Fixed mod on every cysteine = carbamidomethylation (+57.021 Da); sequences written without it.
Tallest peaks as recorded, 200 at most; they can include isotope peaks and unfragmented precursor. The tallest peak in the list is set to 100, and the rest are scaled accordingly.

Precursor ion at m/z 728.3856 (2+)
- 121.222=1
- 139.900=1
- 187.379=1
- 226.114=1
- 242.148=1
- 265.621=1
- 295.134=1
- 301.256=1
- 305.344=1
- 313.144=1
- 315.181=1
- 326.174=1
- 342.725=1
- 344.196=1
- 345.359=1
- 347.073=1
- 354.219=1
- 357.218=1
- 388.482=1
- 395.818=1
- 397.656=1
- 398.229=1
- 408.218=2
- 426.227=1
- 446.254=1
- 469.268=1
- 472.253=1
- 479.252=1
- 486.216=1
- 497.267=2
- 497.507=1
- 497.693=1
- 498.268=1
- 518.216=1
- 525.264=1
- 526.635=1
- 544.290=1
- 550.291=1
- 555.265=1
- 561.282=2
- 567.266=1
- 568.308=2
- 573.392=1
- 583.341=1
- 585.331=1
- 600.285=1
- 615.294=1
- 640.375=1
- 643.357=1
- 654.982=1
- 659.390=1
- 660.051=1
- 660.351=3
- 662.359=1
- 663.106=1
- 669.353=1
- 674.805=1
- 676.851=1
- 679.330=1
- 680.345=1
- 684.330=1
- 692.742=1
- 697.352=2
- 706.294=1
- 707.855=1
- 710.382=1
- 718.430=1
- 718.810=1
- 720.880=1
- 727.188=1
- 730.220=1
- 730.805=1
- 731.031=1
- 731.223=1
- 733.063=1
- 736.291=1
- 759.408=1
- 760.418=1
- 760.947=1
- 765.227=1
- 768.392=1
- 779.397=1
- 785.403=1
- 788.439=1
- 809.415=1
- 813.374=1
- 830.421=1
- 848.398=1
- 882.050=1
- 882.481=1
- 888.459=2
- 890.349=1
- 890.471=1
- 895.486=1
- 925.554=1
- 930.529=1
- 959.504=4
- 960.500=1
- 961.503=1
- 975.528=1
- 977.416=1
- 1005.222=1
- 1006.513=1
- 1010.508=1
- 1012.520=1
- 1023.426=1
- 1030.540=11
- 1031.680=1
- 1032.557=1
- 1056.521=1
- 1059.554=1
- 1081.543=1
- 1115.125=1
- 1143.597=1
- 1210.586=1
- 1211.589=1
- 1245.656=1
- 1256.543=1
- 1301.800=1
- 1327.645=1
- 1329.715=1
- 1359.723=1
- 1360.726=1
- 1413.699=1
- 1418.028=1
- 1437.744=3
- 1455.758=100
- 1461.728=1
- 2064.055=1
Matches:
* PGGTLAAEVVDAEVK (prob. 99%)
Calculated monoisotopic mass: 1454.7617 Da
Error: -3.5 ppm
Cleavages seen: 10 of 14
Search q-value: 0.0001
Stretches of unproven order: P1-T4, V14-K15
Assigned peaks: 446.254 (y4), 561.282 (y5), 660.351 (y6), 759.408 (y7), 888.459 (y8), 959.504 (y9), 1030.540 (y10), 1143.597 (y11), 313.144 (b4), 426.227 (b5), 497.267 (b6), 568.308 (b7), 697.352 (b8), 895.486 (b10), 1010.508 (b11), 1081.543 (b12), 1210.586 (b13), 1012.520 (y10-H2O), 295.134 (b4-H2O), 408.218 (b5-H2O), 479.252 (b6-H2O), 550.291 (b7-H2O), 679.330 (b8-H2O), 669.353 (a8), 1455.758 (p), 498.268 (b6 M+1), 760.418 (y7 M+1), 960.500 (y9 M+1), 961.503 (y9 M+2), 1211.589 (b13 M+1)

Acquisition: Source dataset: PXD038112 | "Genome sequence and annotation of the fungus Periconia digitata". Species of origin: Periconia digitata. Sample details: strain: Y3 (CNCM I-4278); material: mycelium. Digestion of the proteins employed trypsin. MS instrument: timsTOF Pro.